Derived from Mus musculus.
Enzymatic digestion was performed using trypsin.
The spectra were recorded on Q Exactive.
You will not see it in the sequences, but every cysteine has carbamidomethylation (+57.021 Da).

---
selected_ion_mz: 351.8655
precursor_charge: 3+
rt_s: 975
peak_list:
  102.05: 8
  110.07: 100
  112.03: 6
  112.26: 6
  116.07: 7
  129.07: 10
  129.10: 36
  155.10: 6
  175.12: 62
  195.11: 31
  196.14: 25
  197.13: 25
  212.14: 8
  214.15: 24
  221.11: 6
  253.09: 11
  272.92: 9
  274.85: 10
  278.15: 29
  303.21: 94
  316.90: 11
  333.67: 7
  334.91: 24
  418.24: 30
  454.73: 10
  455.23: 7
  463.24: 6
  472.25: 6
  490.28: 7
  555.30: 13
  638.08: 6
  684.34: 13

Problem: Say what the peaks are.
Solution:
175.12	y1 +R
303.21	y2 +K
418.24	y3 +D
555.30	y4 +H
278.15	y4++
684.34	y5 +E
333.67	y5-H2O++
454.73	y7-NH3++
253.09	int HD
102.05	imm(E)
110.07	imm(H)

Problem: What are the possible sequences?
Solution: KQIEHDKR (0.99)

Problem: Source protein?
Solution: Rap1 GTPase-GDP dissociation stimulator 1 (Rap1gds1, E9Q912), residues 234 to 241 (not unique: other genes encoding it, 1).

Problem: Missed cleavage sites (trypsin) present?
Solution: The peptide has 2, after K1 and K7.

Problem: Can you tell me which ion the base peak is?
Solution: m/z 110.07 represents imm(H), namely the immonium ion of histidine.

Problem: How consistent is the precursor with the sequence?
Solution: Error +1.9 ppm vs. calculated m/z 351.8648.